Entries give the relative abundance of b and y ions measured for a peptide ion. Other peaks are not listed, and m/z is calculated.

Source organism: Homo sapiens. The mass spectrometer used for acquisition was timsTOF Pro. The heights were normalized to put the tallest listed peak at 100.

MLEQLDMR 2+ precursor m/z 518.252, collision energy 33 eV
306.1594 / 93 "y2"; 421.1864 / 57 "y3"; 534.2704 / 79 "y4"; 662.3290 / 100 "y5"; 791.3716 / 98 "y6";
904.4557 / 29 "y7"

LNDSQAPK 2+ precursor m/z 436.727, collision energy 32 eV
244.1656 / 100 "y2"; 315.2027 / 12 "y3"; 443.2613 / 40 "y4"; 530.2933 / 43 "y5"; 645.3203 / 46 "y6";
759.3632 / 86 "y7"

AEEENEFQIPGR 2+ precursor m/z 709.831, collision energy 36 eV
232.1404 / 67 "y2"; 329.1932 / 100 "y3"; 442.2773 / 32 "y4"; 459.1722 / 39 "b4"; 570.3358 / 62 "y5";
702.2577 / 81 "b6"; 717.4042 / 33 "y6"; 846.4468 / 59 "y7"; 849.3261 / 32 "b7"; 960.4897 / 53 "y8";
977.3847 / 20 "b8"; 1089.5323 / 33 "y9"; 1090.4688 / 11 "b9"; 1218.5750 / 30 "y10"; 1244.5430 / 5 "b11"

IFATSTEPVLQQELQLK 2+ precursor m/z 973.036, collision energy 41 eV
332.1969 / 76 "b3"; 433.2445 / 90 "b4"; 520.2766 / 100 "b5"; 630.3821 / 30 "y5"; 750.3668 / 78 "b7";
886.4993 / 96 "y7"; 999.5833 / 65 "y8"; 1059.5721 / 54 "b10"; 1098.6517 / 54 "y9"; 1187.6306 / 34 "b11";
1195.7045 / 80 "y10"; 1324.7471 / 40 "y11"; 1425.7948 / 68 "y12"

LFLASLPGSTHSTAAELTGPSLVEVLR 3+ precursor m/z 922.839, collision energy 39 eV
374.2438 / 19 "b3"; 387.2714 / 68 "y3"; 445.2809 / 35 "b4"; 456.7793 / 98 "y8++"; 516.3140 / 95 "y4";
535.8138 / 19 "y10++"; 645.3970 / 45 "b6"; 656.8772 / 60 "y12++"; 727.8856 / 32 "b15++"; 792.4069 / 76 "b16++";
848.9489 / 62 "b17++"; 890.4836 / 66 "y17++"; 899.4727 / 52 "b18++"; 912.5513 / 50 "y8"; 969.5728 / 71 "y9";
1061.5605 / 83 "y21++"; 1070.6205 / 71 "y10"; 1118.1027 / 43 "y22++"; 1126.1021 / 7 "b23++"; 1161.6187 / 74 "y23++";
1190.6234 / 36 "b24++"; 1197.1372 / 100 "y24++"; 1253.6792 / 85 "y25++"; 1696.8905 / 7 "b17"

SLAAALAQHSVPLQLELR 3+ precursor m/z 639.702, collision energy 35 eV
272.1605 / 58 "b3"; 288.2030 / 21 "y2"; 343.1976 / 29 "b4"; 386.2398 / 45 "y6++"; 417.2456 / 39 "y3";
527.3188 / 62 "b6"; 530.3297 / 61 "y4"; 596.3458 / 76 "y10++"; 598.3559 / 42 "b7"; 658.3882 / 52 "y5";
660.3751 / 100 "y11++"; 752.4357 / 60 "y13++"; 771.4723 / 68 "y6"; 787.9543 / 57 "y14++"; 815.4516 / 45 "b16++";
823.4728 / 65 "y15++"; 858.9914 / 71 "y16++"; 863.4734 / 51 "b9"; 868.5251 / 99 "y7"; 950.5054 / 49 "b10";
967.5935 / 33 "y8"; 1049.5739 / 19 "b11"; 1054.6255 / 67 "y9"; 1191.6844 / 70 "y10"; 1319.7430 / 24 "y11";
1390.7802 / 14 "y12"

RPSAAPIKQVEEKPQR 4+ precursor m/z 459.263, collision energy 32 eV
341.1932 / 16 "b3"; 400.2303 / 41 "y3"; 412.2303 / 45 "b4"; 483.2674 / 100 "b5"; 528.3253 / 21 "y4";
571.3198 / 34 "y9++"; 580.3202 / 15 "b6"; 657.3679 / 15 "y5"; 693.4042 / 19 "b7"; 786.4105 / 64 "y6";
821.4992 / 28 "b8"; 885.4789 / 40 "y7"; 1013.5374 / 25 "y8"; 1141.6324 / 19 "y9"

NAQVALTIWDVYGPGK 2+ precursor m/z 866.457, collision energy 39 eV
314.1459 / 76 "b3"; 358.2085 / 60 "y4"; 413.2143 / 9 "b4"; 484.2514 / 81 "b5"; 597.3355 / 69 "b6";
735.3672 / 57 "y7"; 921.4465 / 100 "y8"; 1034.5305 / 58 "y9"; 1135.5782 / 21 "y10"; 1248.6624 / 25 "y11";
1319.6995 / 95 "y12"; 1418.7678 / 76 "y13"

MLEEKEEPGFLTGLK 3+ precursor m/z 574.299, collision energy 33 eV
418.2660 / 100 "y4"; 674.3614 / 8 "y12++"; 678.4185 / 42 "y6"; 735.4399 / 19 "y7"; 760.3546 / 53 "b6";
832.4927 / 61 "y8"; 961.5353 / 70 "y9"; 1043.4714 / 84 "b9"; 1090.5779 / 8 "y10"

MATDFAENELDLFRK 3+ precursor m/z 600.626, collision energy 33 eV
563.3664 / 26 "y4"; 617.8250 / 98 "y10++"; 678.3933 / 100 "y5"; 691.3591 / 24 "y11++"; 791.4774 / 74 "y6";
799.3965 / 86 "y13++"; 834.9150 / 77 "y14++"; 920.5200 / 77 "y7"; 1034.5629 / 56 "y8"; 1163.6055 / 49 "y9";
1381.7111 / 39 "y11"

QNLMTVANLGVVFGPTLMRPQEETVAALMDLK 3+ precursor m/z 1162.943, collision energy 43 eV
487.2333 / 29 "b4"; 588.2810 / 32 "b5"; 687.3494 / 47 "b6"; 758.3865 / 100 "b7"; 985.5135 / 73 "b9";
1050.5450 / 46 "y19++"; 1251.6583 / 47 "y23++"; 1314.1697 / 16 "b24++"; 1400.7405 / 40 "y26++"; 1566.3187 / 50 "y29++"

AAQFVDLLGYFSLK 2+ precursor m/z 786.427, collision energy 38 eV
260.1969 / 42 "y2"; 271.1401 / 78 "b3"; 418.2085 / 61 "b4"; 494.2973 / 50 "y4"; 517.2769 / 56 "b5";
632.3038 / 55 "b6"; 657.3607 / 45 "y5"; 714.3821 / 100 "y6"; 745.3879 / 45 "b7"; 827.4662 / 76 "y7";
858.4720 / 55 "b8"; 915.4935 / 49 "b9"; 940.5502 / 60 "y8"; 1055.5771 / 64 "y9"; 1154.6456 / 39 "y10";
1301.7140 / 6 "y11"

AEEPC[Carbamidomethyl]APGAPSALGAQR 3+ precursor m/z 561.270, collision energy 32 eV
431.2361 / 94 "y4"; 544.3202 / 65 "y5"; 615.3573 / 34 "y6"; 628.3142 / 100 "y13++"; 702.3893 / 77 "y7";
799.4421 / 79 "y8"

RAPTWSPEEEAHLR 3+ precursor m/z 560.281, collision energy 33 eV
612.3253 / 28 "b5"; 625.3416 / 100 "y5"; 699.3573 / 53 "b6"; 754.3842 / 53 "y6"; 796.4100 / 58 "b7";
883.4268 / 82 "y7"; 925.4526 / 49 "b8"; 1054.4952 / 76 "b9"